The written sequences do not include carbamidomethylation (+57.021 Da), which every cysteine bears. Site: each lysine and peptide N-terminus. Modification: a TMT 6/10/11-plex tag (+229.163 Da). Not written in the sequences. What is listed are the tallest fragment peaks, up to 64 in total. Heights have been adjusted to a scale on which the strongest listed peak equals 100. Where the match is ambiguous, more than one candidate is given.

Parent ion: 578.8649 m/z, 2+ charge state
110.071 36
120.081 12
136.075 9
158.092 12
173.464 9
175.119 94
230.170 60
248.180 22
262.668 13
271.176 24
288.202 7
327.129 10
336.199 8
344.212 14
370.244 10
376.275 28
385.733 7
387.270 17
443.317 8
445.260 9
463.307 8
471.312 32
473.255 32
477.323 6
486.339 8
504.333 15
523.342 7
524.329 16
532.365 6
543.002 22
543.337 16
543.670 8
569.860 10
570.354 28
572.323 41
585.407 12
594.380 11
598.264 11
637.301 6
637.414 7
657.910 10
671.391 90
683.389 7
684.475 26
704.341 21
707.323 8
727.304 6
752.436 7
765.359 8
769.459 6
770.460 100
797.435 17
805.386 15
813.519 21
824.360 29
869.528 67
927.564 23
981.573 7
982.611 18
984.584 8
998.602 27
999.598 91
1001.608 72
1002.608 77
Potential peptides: {"NEVVVVLR": 0.99}
PTMs: only the fixed ones | Chemical formula: C49[13C]4H94N13[15N]O14 | Explained intensity: 47% | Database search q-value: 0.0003
Explained peaks: 158.09 (y1-17) | 175.12 (y1) | 230.17 (cleaved tag) | 271.18 (y2-17) | 288.20 (y2) | 344.21 (b1) | 370.24 (y3-17) | 387.27 (y3) | 445.26 (a2) | 473.26 (b2) | 486.34 (y4) | 569.86 (precursor-18^2) | 570.35 (precursor-17^2) | 572.32 (b3) | 585.41 (y5) | 671.39 (b4) | 684.48 (y6) | 770.46 (b5) | 813.52 (y7) | 869.53 (b6) | 982.61 (b7)

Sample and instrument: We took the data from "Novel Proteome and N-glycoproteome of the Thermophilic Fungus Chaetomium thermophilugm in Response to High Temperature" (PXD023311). The analysed material came from Thermochaetoides thermophila. Sample details: strain: CGMCC 3.17990; material: mycelium; medium: CCM medium; time: 3 days growth; temperature: 30, 50 and 55 °C mixed in one TMT set; fraction: 7. Protease for the digest: trypsin. MS instrument: Q Exactive Plus | fragmentation: HCD.